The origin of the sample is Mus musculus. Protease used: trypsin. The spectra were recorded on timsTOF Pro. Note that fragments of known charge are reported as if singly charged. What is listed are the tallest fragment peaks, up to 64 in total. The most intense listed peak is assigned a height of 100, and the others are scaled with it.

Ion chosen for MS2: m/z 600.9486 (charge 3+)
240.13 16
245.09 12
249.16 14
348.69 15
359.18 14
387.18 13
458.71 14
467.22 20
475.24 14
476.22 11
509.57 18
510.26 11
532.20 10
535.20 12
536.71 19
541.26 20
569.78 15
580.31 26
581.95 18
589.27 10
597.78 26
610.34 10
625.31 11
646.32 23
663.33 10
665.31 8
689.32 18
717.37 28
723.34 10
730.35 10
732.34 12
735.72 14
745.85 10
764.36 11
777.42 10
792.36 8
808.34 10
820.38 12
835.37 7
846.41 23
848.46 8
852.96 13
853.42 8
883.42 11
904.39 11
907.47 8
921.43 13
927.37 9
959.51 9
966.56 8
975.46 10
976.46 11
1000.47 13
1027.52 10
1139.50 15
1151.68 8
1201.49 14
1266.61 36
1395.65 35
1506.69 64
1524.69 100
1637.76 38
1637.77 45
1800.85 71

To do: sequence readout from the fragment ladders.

Charge 3+ and m/z 600.9486 put the neutral mass of the precursor at 1799.824 Da.

The y ladder begins at 19.018 (water plus a proton) and is read from the C-terminus:
y ion 467.22: +448.20 = a gap, not read here
y ion 580.31: +113.09 = L/I
y ion 717.37: +137.06 = H
y ion 846.41: +129.04 = E
y ion 975.46: +129.05 = E
y ion 1266.61: +291.15 = a gap consistent with K + Y
y ion 1395.65: +129.04 = E
y ion 1524.69: +129.04 = E
y ion 1637.77: +113.08 = L/I
Remainder from the last y ion to MH+: 163.06 = Y

Partial sequence: YLEE(291.15 Da)EEHL(448.20 Da). L is written for L/I.

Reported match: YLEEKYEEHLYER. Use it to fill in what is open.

291.15: KY, 291.158 by calculation
448.20: YER, 448.207 by calculation
Calculated mass 1799.837 Da; observed 1799.824 Da.

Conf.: 99%
Interpreted peaks: 467.22 -> y3; 580.31 -> y4; 717.37 -> y5; 359.18 -> y5++; 846.41 -> y6; 975.46 -> y7; 1266.61 -> y9; 1395.65 -> y10; 1524.69 -> y11; 1637.77 -> y12; 663.33 -> b5; 625.31 -> y9-NH3++; 689.32 -> y10-H2O++; 1506.69 -> y11-H2O; 249.16 -> a2; 1800.85 -> precursor; 976.46 -> y7 M+1